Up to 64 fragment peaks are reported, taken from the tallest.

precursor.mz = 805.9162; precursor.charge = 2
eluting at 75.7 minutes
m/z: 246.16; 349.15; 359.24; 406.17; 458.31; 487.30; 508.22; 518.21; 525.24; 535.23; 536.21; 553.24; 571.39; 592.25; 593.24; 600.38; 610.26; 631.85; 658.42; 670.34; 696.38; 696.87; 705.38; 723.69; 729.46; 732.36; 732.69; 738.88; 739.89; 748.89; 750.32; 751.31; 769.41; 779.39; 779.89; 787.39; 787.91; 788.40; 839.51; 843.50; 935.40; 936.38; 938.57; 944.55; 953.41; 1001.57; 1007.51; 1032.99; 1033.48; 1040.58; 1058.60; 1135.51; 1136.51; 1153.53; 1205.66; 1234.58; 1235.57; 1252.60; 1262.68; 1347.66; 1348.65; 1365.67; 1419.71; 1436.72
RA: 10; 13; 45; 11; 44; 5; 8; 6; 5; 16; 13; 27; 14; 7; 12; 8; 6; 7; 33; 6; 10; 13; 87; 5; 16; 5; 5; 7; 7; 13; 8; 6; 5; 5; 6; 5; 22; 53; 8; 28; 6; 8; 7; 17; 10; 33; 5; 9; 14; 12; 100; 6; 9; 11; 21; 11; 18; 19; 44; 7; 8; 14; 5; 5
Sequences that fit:
1. NSFGFGGTNASLVIAR: firm
PTMs: none
Theoretical neutral mass: 1609.8213 Da
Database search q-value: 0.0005
Neutral mass: 1609.818 Da
Residues whose order the peaks leave open: none
Explained peaks:
y(2)	246.16
b(3)	349.15
y(3)	359.24
b(4)	406.17
y(4)	458.31
a(5)	525.24
b(5)-H2O	535.23
b(5)-NH3	536.21
b(5)	553.24
y(5)	571.39
b(6)-H2O	592.25
b(6)-NH3	593.24
b(6)	610.26
y(13)++	631.85
y(6)	658.42
y(14)-H2O++	696.38
y(14)-H2O++ M+1	696.87
y(14)++	705.38
y(7)	729.46
y(15)-H2O++	739.89
y(15)++	748.89
b(8)-H2O	750.32
b(8)-NH3	751.31
y(8)	843.50
b(10)-H2O	935.40
b(10)-NH3	936.38
y(9)	944.55
b(10)	953.41
y(10)	1001.57
y(11)-H2O	1040.58
y(11)	1058.60
b(12)-H2O	1135.51
b(12)-NH3	1136.51
b(12)	1153.53
y(12)	1205.66
b(13)-H2O	1234.58
b(13)-NH3	1235.57
b(13)	1252.60
y(13)	1262.68
b(14)-H2O	1347.66
b(14)-NH3	1348.65
b(14)	1365.67
b(15)	1436.72

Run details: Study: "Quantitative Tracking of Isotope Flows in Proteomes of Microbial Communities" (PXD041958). Conditions of this sample: organism: acid mine drainage microbial community; material: biofilm; time: time point 0; setting: laboratory bioreactor, 40 °C, aerobic. The proteins were cleaved with trypsin. MS instrument: LTQ Orbitrap Velos | fragmentation: CID.